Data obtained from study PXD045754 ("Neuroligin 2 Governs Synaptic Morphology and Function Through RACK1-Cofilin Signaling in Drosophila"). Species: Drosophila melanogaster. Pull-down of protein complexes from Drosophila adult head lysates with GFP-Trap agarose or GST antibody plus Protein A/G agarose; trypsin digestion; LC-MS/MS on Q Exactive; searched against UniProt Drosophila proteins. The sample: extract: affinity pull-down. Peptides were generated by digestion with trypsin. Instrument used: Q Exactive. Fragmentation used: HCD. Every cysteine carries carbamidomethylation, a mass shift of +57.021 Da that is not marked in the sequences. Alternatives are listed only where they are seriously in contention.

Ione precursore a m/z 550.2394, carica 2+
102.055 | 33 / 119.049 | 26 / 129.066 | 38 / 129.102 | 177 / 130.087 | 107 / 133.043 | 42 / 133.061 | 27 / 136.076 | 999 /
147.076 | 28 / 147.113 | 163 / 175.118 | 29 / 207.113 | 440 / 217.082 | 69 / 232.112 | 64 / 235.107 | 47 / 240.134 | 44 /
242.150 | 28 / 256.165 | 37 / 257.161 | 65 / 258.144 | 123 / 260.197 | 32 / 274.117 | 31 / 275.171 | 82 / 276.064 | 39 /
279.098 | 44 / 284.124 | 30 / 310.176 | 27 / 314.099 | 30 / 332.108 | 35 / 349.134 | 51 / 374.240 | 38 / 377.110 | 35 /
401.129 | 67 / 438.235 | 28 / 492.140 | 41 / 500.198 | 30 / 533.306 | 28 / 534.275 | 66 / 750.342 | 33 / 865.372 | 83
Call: AYDTDCVQK
Match probability: 99%
PTMs: only the fixed ones; Precursor mass error: -0.8 ppm; Matched intensity: 80%; Bond coverage: 6 of 8; Stretches of unproven order: A1-Y2, T4-D5
Peak annotations: 129.102 y1-H2O, 130.087 y1-NH3, 133.043 Imm-C(cam), 136.076 Imm-Y, 147.113 y1, 207.113 a2, 217.082 int DT, 235.107 b2, 257.161 y2-H2O, 258.144 y2-NH3, 275.171 y2, 276.064 int DC, 279.098 int YD, 314.099 int DTD-H2O, 332.108 int DTD, 374.240 y3, 377.110 int TDC, 492.140 int DTDC, 534.275 y4, 750.342 y6, 865.372 y7